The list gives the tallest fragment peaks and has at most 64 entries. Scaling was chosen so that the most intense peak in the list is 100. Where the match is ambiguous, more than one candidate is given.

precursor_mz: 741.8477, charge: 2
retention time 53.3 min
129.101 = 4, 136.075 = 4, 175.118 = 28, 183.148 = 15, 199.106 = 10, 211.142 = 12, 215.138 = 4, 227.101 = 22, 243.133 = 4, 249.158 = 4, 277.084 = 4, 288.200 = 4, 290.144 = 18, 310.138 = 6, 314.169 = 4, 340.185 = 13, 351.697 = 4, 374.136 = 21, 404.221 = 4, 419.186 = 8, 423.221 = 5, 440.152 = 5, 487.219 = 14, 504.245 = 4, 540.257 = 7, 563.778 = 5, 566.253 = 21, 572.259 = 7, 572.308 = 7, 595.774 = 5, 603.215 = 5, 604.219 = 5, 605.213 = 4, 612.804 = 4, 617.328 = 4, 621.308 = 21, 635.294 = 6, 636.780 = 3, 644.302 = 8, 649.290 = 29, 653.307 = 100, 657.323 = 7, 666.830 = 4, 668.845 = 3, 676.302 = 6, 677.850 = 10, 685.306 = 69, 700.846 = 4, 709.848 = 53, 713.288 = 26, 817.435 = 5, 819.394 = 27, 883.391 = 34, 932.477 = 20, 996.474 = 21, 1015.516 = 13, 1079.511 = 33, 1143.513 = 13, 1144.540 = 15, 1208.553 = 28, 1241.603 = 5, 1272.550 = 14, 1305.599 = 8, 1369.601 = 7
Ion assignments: 175.118 = y1 +R | 290.144 = y2 +D | 419.186 = y3 +E | 566.253 = y4 +F | 883.391 = y6 +K[+58.0055]M | 996.474 = y7 +L | 1143.513 = y8 +M[+15.9949] | 572.259 = y8(2+) | 1272.550 = y9 +E | 636.780 = y9(2+) | 1369.601 = y10 +P | 685.306 = y10(2+) | 211.142 = b2 +LP | 340.185 = b3 +E | 487.219 = b4 +M[+15.9949] | 1079.511 = y8-64 | 540.257 = y8-64(2+) | 1208.553 = y9-64 | 1305.599 = y10-64 | 653.307 = y10-64(2+) | 676.302 = y10-18(2+) | 423.221 = b4-64 | 183.148 = a2 | 709.848 = prec-64(2+) | 374.136 = int PEM[+15.9949]
Possible identities: {"LPEM[+15.9949]LK[+58.0055]MFEDR": "fair"}
Observed mass: 1481.681 Da

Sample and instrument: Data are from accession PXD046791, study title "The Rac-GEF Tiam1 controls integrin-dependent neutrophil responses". The sample derives from Mus musculus. Conditions of this sample: material: neutrophils; treatment: fMLP; bait GST-Rac1-G15A; extract: GST-Rac1-G15A pull-down, high-pH reversed-phase fractions. Digestion: trypsin. The peptide ions were fragmented by HCD; the mass spectrometer was Orbitrap Fusion Lumos.